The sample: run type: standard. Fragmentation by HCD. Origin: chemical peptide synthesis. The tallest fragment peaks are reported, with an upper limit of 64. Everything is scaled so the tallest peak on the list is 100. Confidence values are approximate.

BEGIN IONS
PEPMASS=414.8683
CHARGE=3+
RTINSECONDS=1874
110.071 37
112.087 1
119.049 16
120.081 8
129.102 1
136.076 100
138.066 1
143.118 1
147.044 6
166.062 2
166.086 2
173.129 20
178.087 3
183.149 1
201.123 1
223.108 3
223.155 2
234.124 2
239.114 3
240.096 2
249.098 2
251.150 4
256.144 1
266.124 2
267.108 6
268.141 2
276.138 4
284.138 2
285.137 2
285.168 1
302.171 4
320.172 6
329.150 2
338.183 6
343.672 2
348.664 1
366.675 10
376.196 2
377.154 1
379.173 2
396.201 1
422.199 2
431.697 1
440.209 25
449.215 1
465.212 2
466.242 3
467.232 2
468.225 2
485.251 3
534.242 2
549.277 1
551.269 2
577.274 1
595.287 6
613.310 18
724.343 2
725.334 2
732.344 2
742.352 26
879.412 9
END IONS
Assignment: YSLHEQRYF [99%]
Modified residues: none | Molecular formula: C58H79N15O16 | Calculated monoisotopic mass: 1241.5829 Da | Explained intensity: 76% | Stretches of unproven order: Y1-L3
Assignments:
110.071	immonium H
112.087	immonium R-NH3
120.081	immonium F
136.076	immonium Y
166.086	y1
173.129	int SL-CO
201.123	int SL
223.108	a2
223.155	int LH-CO
239.114	int HE-CO
249.098	int HE-H2O
251.150	int LH
267.108	int HE
285.168	int QR
320.172	int RY
329.150	y2
338.183	int SLH
431.697	y6-NH3++
440.209	y6++
449.215	b7-NH3++
468.225	y3-NH3
485.251	y3
551.269	int HEQR
577.274	int EQRY
613.310	y4
724.343	y5-H2O
742.352	y5
879.412	y6